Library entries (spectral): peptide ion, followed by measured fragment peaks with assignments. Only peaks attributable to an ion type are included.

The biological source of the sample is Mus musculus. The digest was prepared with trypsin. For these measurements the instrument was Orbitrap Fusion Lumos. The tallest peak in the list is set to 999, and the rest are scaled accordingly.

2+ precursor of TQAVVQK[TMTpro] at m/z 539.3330
peak_mz = 143.118; intensity = 68; assignment = int. AV-CO
peak_mz = 171.113; intensity = 72; assignment = int. AV
peak_mz = 200.103; intensity = 37; assignment = int. QA
peak_mz = 202.119; intensity = 50; assignment = a2
peak_mz = 212.103; intensity = 70; assignment = b2-H2O
peak_mz = 213.087; intensity = 40; assignment = b2-NH3
peak_mz = 228.134; intensity = 27; assignment = int. VQ
peak_mz = 230.113; intensity = 999; assignment = b2
peak_mz = 283.140; intensity = 58; assignment = b3-H2O
peak_mz = 284.123; intensity = 90; assignment = b3-NH3
peak_mz = 299.171; intensity = 37; assignment = int. QAV
peak_mz = 301.151; intensity = 841; assignment = b3
peak_mz = 305.214; intensity = 249; assignment = whole tag
peak_mz = 372.224; intensity = 69; assignment = a4
peak_mz = 400.219; intensity = 83; assignment = b4
peak_mz = 451.320; intensity = 623; assignment = y1
peak_mz = 561.368; intensity = 84; assignment = y2-H2O
peak_mz = 562.352; intensity = 230; assignment = y2-NH3
peak_mz = 579.378; intensity = 381; assignment = y2
peak_mz = 678.447; intensity = 363; assignment = y3
peak_mz = 777.515; intensity = 97; assignment = y4
peak_mz = 848.551; intensity = 106; assignment = y5
Reliability: very strong, 99%

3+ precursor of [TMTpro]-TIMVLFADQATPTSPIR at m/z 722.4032
peak_mz = 120.081; intensity = 382; assignment = Imm-F
peak_mz = 175.119; intensity = 93; assignment = y1
peak_mz = 183.149; intensity = 40; assignment = int. PI-CO
peak_mz = 187.071; intensity = 30; assignment = int. AD
peak_mz = 191.118; intensity = 39; assignment = int. FA-CO
peak_mz = 211.144; intensity = 29; assignment = int. PI
peak_mz = 219.113; intensity = 45; assignment = int. FA
peak_mz = 233.165; intensity = 41; assignment = int. LF-CO
peak_mz = 244.093; intensity = 66; assignment = int. DQ
peak_mz = 261.160; intensity = 28; assignment = int. LF
peak_mz = 305.214; intensity = 106; assignment = whole tag
peak_mz = 315.130; intensity = 40; assignment = int. ADQ
peak_mz = 334.140; intensity = 54; assignment = int. FAD
peak_mz = 368.229; intensity = 112; assignment = y3-NH3
peak_mz = 385.256; intensity = 77; assignment = y3
peak_mz = 406.262; intensity = 117; assignment = b1
peak_mz = 455.262; intensity = 26; assignment = y4-NH3
peak_mz = 472.288; intensity = 68; assignment = y4
peak_mz = 519.346; intensity = 246; assignment = b2
peak_mz = 573.337; intensity = 60; assignment = y5
peak_mz = 622.391; intensity = 44; assignment = a3
peak_mz = 650.386; intensity = 715; assignment = b3
peak_mz = 653.362; intensity = 63; assignment = y6-NH3
peak_mz = 670.388; intensity = 562; assignment = y6
peak_mz = 749.455; intensity = 999; assignment = b4
peak_mz = 771.436; intensity = 302; assignment = y7
peak_mz = 824.463; intensity = 39; assignment = y8-H2O
peak_mz = 842.473; intensity = 280; assignment = y8
peak_mz = 862.539; intensity = 632; assignment = b5
peak_mz = 952.521; intensity = 26; assignment = y9-H2O
peak_mz = 953.506; intensity = 96; assignment = y9-NH3
peak_mz = 970.531; intensity = 140; assignment = y9
peak_mz = 1009.607; intensity = 86; assignment = b6
peak_mz = 1067.542; intensity = 38; assignment = y10-H2O
peak_mz = 1080.643; intensity = 24; assignment = b7
peak_mz = 1085.557; intensity = 152; assignment = y10
peak_mz = 1138.580; intensity = 51; assignment = y11-H2O
peak_mz = 1156.594; intensity = 107; assignment = y11
peak_mz = 1195.668; intensity = 33; assignment = b8
peak_mz = 1285.649; intensity = 24; assignment = y12-H2O
peak_mz = 1303.665; intensity = 62; assignment = y12
Reliability: very strong, 99%

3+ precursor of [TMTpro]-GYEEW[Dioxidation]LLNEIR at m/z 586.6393
peak_mz = 136.076; intensity = 168; assignment = Imm-Y
peak_mz = 158.092; intensity = 64; assignment = y1-NH3
peak_mz = 175.119; intensity = 329; assignment = y1
peak_mz = 228.134; intensity = 70; assignment = int. LN
peak_mz = 244.093; intensity = 99; assignment = int. NE
peak_mz = 271.176; intensity = 97; assignment = y2-NH3
peak_mz = 288.203; intensity = 430; assignment = y2
peak_mz = 305.215; intensity = 193; assignment = whole tag
peak_mz = 357.177; intensity = 131; assignment = int. LNE
peak_mz = 362.236; intensity = 309; assignment = b1
peak_mz = 417.247; intensity = 101; assignment = y3
peak_mz = 470.261; intensity = 54; assignment = int. LLNE
peak_mz = 497.305; intensity = 224; assignment = a2
peak_mz = 514.262; intensity = 106; assignment = y4-NH3
peak_mz = 525.299; intensity = 680; assignment = b2
peak_mz = 531.289; intensity = 603; assignment = y4
peak_mz = 626.346; intensity = 277; assignment = a3
peak_mz = 644.373; intensity = 957; assignment = y5
peak_mz = 654.342; intensity = 999; assignment = b3
peak_mz = 755.390; intensity = 212; assignment = a4
peak_mz = 757.457; intensity = 966; assignment = y6
peak_mz = 765.374; intensity = 56; assignment = b4-H2O
peak_mz = 783.384; intensity = 870; assignment = b4
peak_mz = 957.514; intensity = 126; assignment = y7-H2O
peak_mz = 975.525; intensity = 75; assignment = y7
peak_mz = 983.442; intensity = 139; assignment = b5-H2O
peak_mz = 1001.453; intensity = 227; assignment = b5
Reliability: strong, 90%

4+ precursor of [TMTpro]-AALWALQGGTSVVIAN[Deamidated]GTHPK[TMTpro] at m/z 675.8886
peak_mz = 110.071; intensity = 375; assignment = Imm-H
peak_mz = 159.091; intensity = 409; assignment = Imm-W
peak_mz = 305.214; intensity = 473; assignment = whole tag
peak_mz = 348.256; intensity = 61; assignment = a1
peak_mz = 376.252; intensity = 265; assignment = b1
peak_mz = 447.289; intensity = 433; assignment = b2
peak_mz = 451.320; intensity = 866; assignment = y1
peak_mz = 532.378; intensity = 82; assignment = a3
peak_mz = 548.372; intensity = 999; assignment = y2
peak_mz = 560.372; intensity = 948; assignment = b3
peak_mz = 652.364; intensity = 161; assignment = y17+++
peak_mz = 718.455; intensity = 57; assignment = a4
peak_mz = 746.451; intensity = 309; assignment = b4
peak_mz = 817.488; intensity = 474; assignment = b5
peak_mz = 843.500; intensity = 102; assignment = y5
peak_mz = 930.573; intensity = 61; assignment = b6
peak_mz = 958.524; intensity = 112; assignment = y6
peak_mz = 1029.562; intensity = 113; assignment = y7
Reliability: very strong, 98%